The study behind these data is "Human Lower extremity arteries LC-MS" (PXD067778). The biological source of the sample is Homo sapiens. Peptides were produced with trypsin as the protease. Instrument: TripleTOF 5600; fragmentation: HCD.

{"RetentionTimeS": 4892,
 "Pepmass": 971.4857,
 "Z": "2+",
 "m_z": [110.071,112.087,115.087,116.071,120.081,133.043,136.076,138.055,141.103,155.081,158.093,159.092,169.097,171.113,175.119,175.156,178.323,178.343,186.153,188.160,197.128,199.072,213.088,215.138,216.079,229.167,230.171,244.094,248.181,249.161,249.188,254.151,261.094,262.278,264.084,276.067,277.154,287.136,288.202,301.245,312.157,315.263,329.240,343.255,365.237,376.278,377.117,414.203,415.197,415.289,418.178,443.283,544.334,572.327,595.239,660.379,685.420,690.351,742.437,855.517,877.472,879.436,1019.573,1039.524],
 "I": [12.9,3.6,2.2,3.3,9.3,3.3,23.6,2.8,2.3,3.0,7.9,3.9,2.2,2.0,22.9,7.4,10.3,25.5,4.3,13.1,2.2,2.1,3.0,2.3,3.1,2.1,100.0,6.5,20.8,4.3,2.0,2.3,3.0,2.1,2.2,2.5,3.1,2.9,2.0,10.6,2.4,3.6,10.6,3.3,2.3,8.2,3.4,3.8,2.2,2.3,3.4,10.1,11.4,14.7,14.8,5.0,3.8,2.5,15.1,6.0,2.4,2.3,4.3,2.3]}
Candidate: [TMT6plex]-VNEIGIYLTDC[Carbamidomethyl]MER
Estimated confidence: 0.99
Modifications: a TMT 6/10/11-plex tag on the N-terminus and carbamidomethylation on C11
Chemical formula: C80[13C]4H137N20[15N]O27S2
Bonds covered: 8 of 13
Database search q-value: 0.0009
Protein: Ectonucleoside triphosphate diphosphohydrolase 1 (ENTPD1, P49961)
Residues: 98-111
Observed mass: 1940.957 Da
Peaks accounted for: Imm-R-NH3 = 112.087, Imm-C(cam) = 133.043, Imm-Y = 136.076, y1-NH3 = 158.093, y1 = 175.119, intact tag = 230.171, y2-NH3 = 287.136, a1 = 301.245, b1 = 329.240, internal TDC[Carbamidomethyl] = 377.117, internal NEIG = 414.203, a2 = 415.289, y3-NH3 = 418.178, b2 = 443.283, a3 = 544.334, b3 = 572.327, y4 = 595.239, b4 = 685.420, b5 = 742.437, b6 = 855.517